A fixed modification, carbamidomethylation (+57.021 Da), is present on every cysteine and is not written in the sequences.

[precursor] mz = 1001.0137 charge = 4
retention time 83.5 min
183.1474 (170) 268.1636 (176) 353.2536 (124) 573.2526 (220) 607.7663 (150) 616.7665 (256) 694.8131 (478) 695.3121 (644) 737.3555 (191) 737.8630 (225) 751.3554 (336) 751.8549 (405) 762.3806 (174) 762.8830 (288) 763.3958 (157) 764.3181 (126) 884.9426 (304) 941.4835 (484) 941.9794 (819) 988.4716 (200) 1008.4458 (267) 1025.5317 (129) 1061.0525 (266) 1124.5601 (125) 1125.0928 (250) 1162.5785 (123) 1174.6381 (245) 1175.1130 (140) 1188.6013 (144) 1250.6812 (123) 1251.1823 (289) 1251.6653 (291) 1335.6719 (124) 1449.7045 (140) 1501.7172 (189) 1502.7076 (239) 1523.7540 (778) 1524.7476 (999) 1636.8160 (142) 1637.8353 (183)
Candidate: YRGEEEPFHSVGLPIGLPLSSVIPYTHFDVQFLEK - 0.90
Chemical formula: C188H278N44O53
Error: -3.8 ppm
Matched intensity: 74%
Bond coverage: 12 of 34
Protein: Myomesin 2 (Myom2, Q14BI5)
Residues: 249-283
Observed mass: 4000.026 Da
Residues the ladder does not order: Y1-E6, P7-F8, V11-G12, P14-G16, P18-V22, P24-T26, F28-K35
Labelled peaks: 1524.7476 is y12 isotope, 941.9794 is b17 2+ isotope, 1523.7540 is y12, 695.3121 is b12 2+ isotope, 941.4835 is b17 2+, 694.8131 is b12 2+, 751.8549 is b13 2+ isotope, 751.3554 is b13 2+, 884.9426 is b16 2+, 1251.1823 is y22 2+ isotope, 762.8830 is y12 2+ isotope, 1008.4458 is b8, 616.7665 is b10 2+, 1502.7076 is b13 isotope, 573.2526 is b9 2+, 1501.7172 is b13, 268.1636 is internal GLP, 762.3806 is y12 2+, 607.7663 is b10-H2O 2+, 1636.8160 is y13, 1025.5317 is y8, 764.3181 is b6, 1124.5601 is b21-H2O 2+, 1162.5785 is y9, 1250.6812 is y22 2+

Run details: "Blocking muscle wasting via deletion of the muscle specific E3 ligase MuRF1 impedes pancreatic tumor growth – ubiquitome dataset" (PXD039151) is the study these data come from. organism=Mus musculus. Experimental condition: material: tibialis anterior muscle (pooled); extract: diGly (K-ε-GG) ubiquitin remnant peptide enrichment. Digestion of the proteins employed trypsin. The instrument was Orbitrap Fusion Lumos, and the fragmentation method was HCD.